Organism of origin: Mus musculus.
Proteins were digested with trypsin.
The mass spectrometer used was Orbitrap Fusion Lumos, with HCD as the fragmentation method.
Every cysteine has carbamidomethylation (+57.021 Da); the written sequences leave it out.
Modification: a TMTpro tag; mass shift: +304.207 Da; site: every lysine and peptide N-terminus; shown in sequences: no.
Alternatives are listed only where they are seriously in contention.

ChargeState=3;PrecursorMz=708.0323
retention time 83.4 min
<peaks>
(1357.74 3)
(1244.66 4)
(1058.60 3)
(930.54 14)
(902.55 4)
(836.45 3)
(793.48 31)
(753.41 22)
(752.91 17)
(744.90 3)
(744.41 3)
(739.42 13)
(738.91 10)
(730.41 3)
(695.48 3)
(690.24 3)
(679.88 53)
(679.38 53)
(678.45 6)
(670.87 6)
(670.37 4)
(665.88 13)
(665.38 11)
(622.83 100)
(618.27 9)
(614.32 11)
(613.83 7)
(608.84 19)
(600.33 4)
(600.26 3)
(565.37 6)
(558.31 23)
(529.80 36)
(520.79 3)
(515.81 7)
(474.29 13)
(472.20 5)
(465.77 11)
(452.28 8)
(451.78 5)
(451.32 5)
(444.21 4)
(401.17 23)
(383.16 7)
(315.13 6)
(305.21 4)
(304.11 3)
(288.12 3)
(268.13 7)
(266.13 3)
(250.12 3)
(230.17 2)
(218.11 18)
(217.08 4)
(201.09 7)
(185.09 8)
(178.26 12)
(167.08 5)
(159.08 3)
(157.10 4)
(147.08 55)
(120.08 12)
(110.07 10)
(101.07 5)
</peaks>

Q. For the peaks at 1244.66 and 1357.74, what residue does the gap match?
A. Between the peaks lies a gap of 113.08, matching leucine or isoleucine (L/I), for which the residue mass is 113.08.

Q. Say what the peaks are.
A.
| m/z | ion |
|---|---|
| 101.07 | immonium Q |
| 110.07 | immonium H |
| 120.08 | immonium F |
| 147.08 | y1 |
| 157.10 | internal PS-CO |
| 167.08 | internal PS-H2O |
| 185.09 | internal PS |
| 201.09 | y2-NH3 |
| 217.08 | internal TD |
| 218.11 | y2 |
| 266.13 | internal HQ |
| 288.12 | internal TDA |
| 304.11 | internal STD |
| 305.21 | tag ion |
| 315.13 | y3-H2O |
| 401.17 | internal PSTD |
| 452.28 | b1 |
| 465.77 | b5(2+) |
| 472.20 | internal PSTDA |
| 520.79 | b6-H2O(2+) |
| 529.80 | b6(2+) |
| 558.31 | b7(2+) |
| 565.37 | b2 |
| 600.26 | y6-H2O |
| 613.83 | b8-H2O(2+) |
| 614.32 | b8-NH3(2+) |
| 618.27 | y6 |
| 622.83 | b8(2+) |
| 670.37 | b9-H2O(2+) |
| 670.87 | b9-NH3(2+) |
| 678.45 | b3 |
| 679.38 | b9(2+) |
| 679.88 | b9(2+) isotope |
| 752.91 | b10(2+) |
| 753.41 | b10(2+) isotope |
| 793.48 | b4 |
| 902.55 | a5 |
| 930.54 | b5 |
| 1058.60 | b6 |
| 1244.66 | b8 |
| 1357.74 | b9 |

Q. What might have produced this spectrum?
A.
1) FLLDHQGELFPSTDAQ	99%

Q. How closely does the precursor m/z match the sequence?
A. The calculated m/z equals 708.0307; accordingly, the error equals +2.2 ppm.